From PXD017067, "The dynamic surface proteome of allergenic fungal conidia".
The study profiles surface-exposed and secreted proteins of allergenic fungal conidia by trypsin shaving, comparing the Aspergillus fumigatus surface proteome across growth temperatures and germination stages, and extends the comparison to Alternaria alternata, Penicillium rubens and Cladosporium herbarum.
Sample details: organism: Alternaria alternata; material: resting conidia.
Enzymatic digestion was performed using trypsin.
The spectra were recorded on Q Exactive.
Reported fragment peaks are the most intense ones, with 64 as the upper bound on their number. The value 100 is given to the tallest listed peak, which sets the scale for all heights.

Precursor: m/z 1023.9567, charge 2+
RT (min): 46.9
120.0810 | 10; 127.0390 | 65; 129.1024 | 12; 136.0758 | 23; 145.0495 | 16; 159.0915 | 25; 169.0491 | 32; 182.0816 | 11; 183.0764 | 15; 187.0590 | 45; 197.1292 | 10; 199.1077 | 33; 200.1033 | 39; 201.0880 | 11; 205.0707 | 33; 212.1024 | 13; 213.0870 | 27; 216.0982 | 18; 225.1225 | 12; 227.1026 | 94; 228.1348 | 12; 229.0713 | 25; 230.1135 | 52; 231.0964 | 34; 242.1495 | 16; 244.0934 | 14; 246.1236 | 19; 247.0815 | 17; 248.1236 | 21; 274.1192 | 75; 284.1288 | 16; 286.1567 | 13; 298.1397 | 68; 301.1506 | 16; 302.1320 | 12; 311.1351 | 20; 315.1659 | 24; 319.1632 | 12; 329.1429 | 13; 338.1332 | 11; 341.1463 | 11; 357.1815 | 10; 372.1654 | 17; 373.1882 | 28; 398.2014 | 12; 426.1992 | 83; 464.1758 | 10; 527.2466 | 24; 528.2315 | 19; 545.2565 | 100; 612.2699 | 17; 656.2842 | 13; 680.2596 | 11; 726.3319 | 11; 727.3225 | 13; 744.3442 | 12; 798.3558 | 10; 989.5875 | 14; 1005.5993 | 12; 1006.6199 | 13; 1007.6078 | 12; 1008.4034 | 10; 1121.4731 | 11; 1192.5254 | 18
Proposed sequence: SWVWNAAADVSEGEPEAQT
Posterior probability: 0.90
Next best: none
Molecular formula: C89H127N23O33; Mass error: +1.1 ppm; Intensity explained: 46%; Cleavages seen: 6 of 18; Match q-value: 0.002; Peptide ends: one end was not made by the enzyme; Order not shown by the fragments: S1-W2, W4-A6, A7-E14, P15-E16, Q18-T19
Assigned peaks: imm. W 159.09; y2-18 230.11; y2-17 231.10; a2 246.12; y2 248.12; b2 274.12; internal-PEA 298.14; y3-18 301.15; y3-17 302.13; internal-EAQ-18 311.14; y3 319.16; internal-EAQ 329.14; internal-WNA 372.17; b3 373.19; internal-PEAQ 426.20; y5-18 527.25; y5-17 528.23; y5 545.26; b5-17 656.28; b6-18 726.33; b6-17 727.32; b6 744.34; b7-17 798.36